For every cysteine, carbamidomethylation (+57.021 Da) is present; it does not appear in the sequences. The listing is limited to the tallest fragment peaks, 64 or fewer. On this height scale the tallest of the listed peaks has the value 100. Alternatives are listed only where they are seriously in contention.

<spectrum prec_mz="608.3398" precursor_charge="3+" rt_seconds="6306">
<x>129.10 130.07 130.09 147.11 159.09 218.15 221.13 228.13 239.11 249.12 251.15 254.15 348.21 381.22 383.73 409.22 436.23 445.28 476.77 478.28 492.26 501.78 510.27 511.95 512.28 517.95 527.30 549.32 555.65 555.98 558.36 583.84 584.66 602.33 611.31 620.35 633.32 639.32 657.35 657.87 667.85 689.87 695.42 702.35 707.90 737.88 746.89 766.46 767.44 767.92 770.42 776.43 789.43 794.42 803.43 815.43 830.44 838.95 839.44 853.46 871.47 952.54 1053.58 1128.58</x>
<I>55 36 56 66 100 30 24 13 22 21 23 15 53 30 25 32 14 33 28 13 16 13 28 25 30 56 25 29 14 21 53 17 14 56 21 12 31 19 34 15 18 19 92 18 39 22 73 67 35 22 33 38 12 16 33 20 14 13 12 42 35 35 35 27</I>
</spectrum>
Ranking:
#1 ASLHTFLTWAHLNLAK: 99%
Modifications: none; Theoretical neutral mass: 1821.9890 Da; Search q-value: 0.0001; From protein: RNA polymerase-associated protein CTR9 (CTR9, P89105); Protein's organism: Saccharomyces cerevisiae; Residues the ladder does not order: none
Ions assigned: 129.10: y(1)-H2O, 130.09: y(1)-NH3, 147.11: y(1), 159.09: immonium W, 218.15: y(2), 221.13: internal TF-CO, 228.13: internal LN, 239.11: internal HT, 249.12: internal TF, 251.15: internal LH, 254.15: b(3)-H2O, 348.21: y(6)^2, 381.22: a(4), 383.73: y(7)^2, 409.22: b(4), 436.23: internal AHLN, 445.28: y(4), 476.77: y(8)^2, 478.28: internal HLNL, 492.26: b(5)-H2O, 510.27: b(5), 517.95: y(13)^3, 527.30: y(9)^2, 555.65: y(14)^3, 555.98: y(14)^3+i, 558.36: y(5), 583.84: y(10)^2, 584.66: y(15)^3, 602.33: parent-H2O^3, 633.32: b(11)^2, 639.32: b(6)-H2O, 689.87: b(12)^2, 695.42: y(6), 707.90: y(12)^2, 737.88: b(13)-H2O^2, 746.89: b(13)^2, 766.46: y(7), 767.92: y(13)-NH3^2, 770.42: b(7), 776.43: y(13)^2, 794.42: b(14)-H2O^2, 803.43: b(14)^2, 830.44: b(15)-NH3^2, 838.95: b(15)^2, 853.46: b(8)-H2O, 871.47: b(8), 952.54: y(8), 1053.58: y(9), 1128.58: b(10)

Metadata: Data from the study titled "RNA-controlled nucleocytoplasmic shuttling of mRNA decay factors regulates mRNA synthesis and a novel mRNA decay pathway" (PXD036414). The sample comes from Saccharomyces cerevisiae. Recorded for this sample: treatment: anti-FLAG pull-down (bait Xrn1-FLAG); extract: SDS-PAGE in-gel tryptic digest. The digestion used trypsin. Instrument: Q Exactive; fragmentation: HCD.